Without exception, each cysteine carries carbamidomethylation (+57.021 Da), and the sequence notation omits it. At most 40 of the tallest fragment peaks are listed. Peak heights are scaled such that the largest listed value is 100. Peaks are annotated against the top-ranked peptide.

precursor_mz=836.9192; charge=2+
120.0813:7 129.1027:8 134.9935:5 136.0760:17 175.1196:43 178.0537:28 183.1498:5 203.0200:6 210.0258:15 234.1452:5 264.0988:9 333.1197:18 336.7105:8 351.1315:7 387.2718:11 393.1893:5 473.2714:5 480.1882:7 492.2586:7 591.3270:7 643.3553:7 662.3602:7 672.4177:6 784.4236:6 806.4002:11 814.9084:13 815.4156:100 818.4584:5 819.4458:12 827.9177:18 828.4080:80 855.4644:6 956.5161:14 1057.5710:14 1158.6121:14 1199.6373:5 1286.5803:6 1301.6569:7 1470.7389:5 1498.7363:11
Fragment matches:
828.4080	precursor-17^2+
175.1196	y1
827.9177	precursor-18^2+
333.1197	b3-18
136.0760	Imm-Y
956.5161	y8-17
1057.5710	y9-17
1158.6121	y10-17
1498.7363	b13
387.2718	y3
264.0988	b2
480.1882	b4-18
351.1315	b3
120.0813	Imm-F
1286.5803	b11
855.4644	y7-17
672.4177	y5
Proposed peptide: [Carbamyl]-GYSFTTTAEREIVR
Confidence in the match: 40%
Neutral mass: 1671.824 Da

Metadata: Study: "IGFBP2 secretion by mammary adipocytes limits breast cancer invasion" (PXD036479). Organism(s): Homo sapiens. Sample details: material: conditioned medium; extract: GFP-trap immunoprecipitation after DTBP cross-linking. Enzyme used for proteolysis: trypsin. Spectra were recorded on Q Exactive HF using HCD fragmentation.